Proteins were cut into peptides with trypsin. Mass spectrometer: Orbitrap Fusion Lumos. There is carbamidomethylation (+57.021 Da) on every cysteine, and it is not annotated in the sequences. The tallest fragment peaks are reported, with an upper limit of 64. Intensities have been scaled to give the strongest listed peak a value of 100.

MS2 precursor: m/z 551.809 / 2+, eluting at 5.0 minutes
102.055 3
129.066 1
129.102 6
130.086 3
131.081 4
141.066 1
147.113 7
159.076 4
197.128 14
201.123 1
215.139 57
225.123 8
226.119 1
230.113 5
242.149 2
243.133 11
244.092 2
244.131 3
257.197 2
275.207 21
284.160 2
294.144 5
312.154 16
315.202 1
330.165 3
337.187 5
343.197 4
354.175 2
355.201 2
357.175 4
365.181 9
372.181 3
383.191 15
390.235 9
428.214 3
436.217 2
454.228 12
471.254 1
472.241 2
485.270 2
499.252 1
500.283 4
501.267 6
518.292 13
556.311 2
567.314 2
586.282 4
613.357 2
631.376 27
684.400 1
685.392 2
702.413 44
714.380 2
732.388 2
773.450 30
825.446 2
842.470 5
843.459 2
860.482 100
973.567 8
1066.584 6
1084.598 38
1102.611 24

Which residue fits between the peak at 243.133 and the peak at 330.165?
A difference of 87.032 is observed; it matches serine (S), residue mass 87.032.

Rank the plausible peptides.
ELSAALQDKK
Reliability: almost certain, 99%

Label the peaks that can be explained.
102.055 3 a1
129.066 1 unknown
129.102 6 y1-H2O
130.086 3 y1-NH3
131.081 4 internal-SA-CO
141.066 1 internal-SA-H2O
147.113 7 y1
159.076 4 internal-SA
197.128 14 unknown
201.123 1 internal-LS
215.139 57 a2
225.123 8 b2-H2O
226.119 1 unknown
230.113 5 internal-SAA
242.149 2 internal-LQ
243.133 11 b2
244.092 2 internal-QD
244.131 3 internal-DK
257.197 2 y2-H2O
275.207 21 y2
284.160 2 unknown
294.144 5 unknown
312.154 16 b3-H2O
315.202 1 unknown
330.165 3 b3
337.187 5 unknown
343.197 4 y6-NH3 2+
354.175 2 unknown
355.201 2 unknown
357.175 4 internal-LQD
365.181 9 unknown
372.181 3 unknown
383.191 15 b4-H2O
390.235 9 y3
428.214 3 internal-ALQD
436.217 2 unknown
454.228 12 b5-H2O
471.254 1 unknown
472.241 2 b5
485.270 2 internal-LQDK
499.252 1 unknown
500.283 4 y4-H2O
501.267 6 y4-NH3
518.292 13 y4
556.311 2 unknown
567.314 2 b6-H2O
586.282 4 unknown
613.357 2 unknown
631.376 27 y5
684.400 1 y6-H2O
685.392 2 y6-NH3
702.413 44 y6
714.380 2 unknown
732.388 2 unknown
773.450 30 y7
825.446 2 unknown
842.470 5 y8-H2O
843.459 2 y8-NH3
860.482 100 y8
973.567 8 y9
1066.584 6 unknown
1084.598 38 unknown
1102.611 24 parent

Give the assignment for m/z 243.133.
m/z 243.133 is labelled b2, which refers to the first 2 residues (EL), charge 1+.

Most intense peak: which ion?
Peak at m/z 860.482, assigned y8: the last 8 residues (SAALQDKK), charge 1+.